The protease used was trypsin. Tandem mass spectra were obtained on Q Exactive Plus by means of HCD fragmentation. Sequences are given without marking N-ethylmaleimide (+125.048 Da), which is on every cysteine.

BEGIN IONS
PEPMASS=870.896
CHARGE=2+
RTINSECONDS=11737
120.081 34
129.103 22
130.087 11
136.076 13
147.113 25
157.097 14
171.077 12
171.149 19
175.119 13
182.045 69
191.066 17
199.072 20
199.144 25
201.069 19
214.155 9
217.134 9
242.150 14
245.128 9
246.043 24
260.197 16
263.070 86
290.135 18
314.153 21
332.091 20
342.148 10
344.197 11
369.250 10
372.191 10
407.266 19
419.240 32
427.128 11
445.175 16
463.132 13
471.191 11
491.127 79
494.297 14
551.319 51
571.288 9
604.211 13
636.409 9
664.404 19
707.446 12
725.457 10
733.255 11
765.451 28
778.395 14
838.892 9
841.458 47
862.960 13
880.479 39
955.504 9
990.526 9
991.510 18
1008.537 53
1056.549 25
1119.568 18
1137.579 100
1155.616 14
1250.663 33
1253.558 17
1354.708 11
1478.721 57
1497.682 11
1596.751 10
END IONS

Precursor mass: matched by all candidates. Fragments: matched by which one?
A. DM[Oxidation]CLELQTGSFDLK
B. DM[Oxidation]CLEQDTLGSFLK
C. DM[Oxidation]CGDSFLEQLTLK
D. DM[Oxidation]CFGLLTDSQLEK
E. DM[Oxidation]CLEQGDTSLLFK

B, namely DM[Oxidation]CLEQDTLGSFLK. Matched ions (b and y): 10 for A, 16 for B, 6 for C, 5 for D and 11 for E.

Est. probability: 99%
Annotation: 1137.58 is y10; 263.07 is b2; 491.13 is b3; 1478.72 is y12; 1008.54 is y9; 551.32 is y5; 880.48 is y8; 120.08 is imm. F; 1250.66 is y11; 765.45 is y7; 147.11 is y1; 129.10 is y1-H2O; 314.15 is internal CL-CO; 199.07 is b2-CH4SO; 664.40 is y6; 407.27 is y3; 1119.57 is y10-H2O; 991.51 is y9-NH3; 260.20 is y2; 494.30 is y4; 604.21 is b4; 463.13 is a3; 427.13 is b3-CH4SO; 733.26 is b5; 130.09 is y1-NH3; 471.19 is internal CLE; 342.15 is internal CL; 838.89 is precursor-CH4SO^2; 990.53 is y9-H2O